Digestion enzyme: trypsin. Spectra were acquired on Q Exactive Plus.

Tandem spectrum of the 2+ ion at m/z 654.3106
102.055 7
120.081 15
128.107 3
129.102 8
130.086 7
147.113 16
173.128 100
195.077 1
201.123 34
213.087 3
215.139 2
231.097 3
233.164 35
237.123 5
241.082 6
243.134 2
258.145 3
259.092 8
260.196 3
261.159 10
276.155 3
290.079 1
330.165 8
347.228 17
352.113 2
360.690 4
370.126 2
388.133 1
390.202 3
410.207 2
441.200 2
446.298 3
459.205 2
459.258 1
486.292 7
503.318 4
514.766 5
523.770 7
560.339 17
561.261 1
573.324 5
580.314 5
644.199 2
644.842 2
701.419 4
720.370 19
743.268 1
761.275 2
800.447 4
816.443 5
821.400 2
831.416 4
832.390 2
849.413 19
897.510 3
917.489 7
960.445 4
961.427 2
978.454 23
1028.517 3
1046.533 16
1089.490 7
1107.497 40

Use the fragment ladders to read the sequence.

For precursor m/z 654.3106 and charge 2+: neutral mass 1306.607 Da.

y series | from C-terminus | start H2O + H+ (19.018):
y1 147.113: +128.095 = K
y2 260.196: +113.083 = L/I
y3 347.228: +87.032 = S
y4 446.298: +99.070 = V
y5 503.318: +57.020 = G
y6 560.339: +57.021 = G
y7 720.370: +160.031 = C(+57.02)
y8 849.413: +129.043 = E
y9 978.454: +129.041 = E
y10 1107.497: +129.043 = E
From: last y ion; to: whole peptide (MH+); difference: 200.12 = a gap consistent with L/I + S, or T + V

The b series is read from the N-terminus and starts from a proton (1.007):
b2 201.123: +200.116 = a gap consistent with L/I + S, or T + V
b3 330.165: +129.042 = E
b4 459.205: +129.040 = E

What the steps support is (200.116 Da)EEEC[Carbamidomethyl]GGVSLK; they leave the rest open. I and L are not distinguished.

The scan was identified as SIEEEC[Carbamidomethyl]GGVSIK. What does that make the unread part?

200.116: SI, 200.116 by calculation
Peptide mass: 1306.607 Da (calculated).

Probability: 0.99
Peak annotations:
* 173.128 = a_2
* 1107.497 = y_10
* 201.123 = b_2
* 978.454 = y_9
* 720.370 = y_7
* 849.413 = y_8
* 347.228 = y_3
* 560.339 = y_6
* 147.113 = y_1
* 330.165 = b_3
* 129.102 = y_1-18
* 259.092 = internal-EE
* 1089.490 = y_10-18
* 130.086 = y_1-17
* 486.292 = y_5-17
* 102.055 = Imm-E
* 241.082 = internal-EE-18
* 503.318 = y_5
* 960.445 = y_9-18
* 360.690 = y_7^2
* 260.196 = y_2
* 446.298 = y_4
* 231.097 = internal-EE-28
* 961.427 = y_9-17
* 370.126 = internal-EEE-18
* 215.139 = internal-IE-28
* 459.205 = b_4
* 832.390 = y_8-17
* 243.134 = internal-IE
* 441.200 = b_4-18
* 388.133 = internal-EEE
* 290.079 = internal-EC[Carbamidomethyl]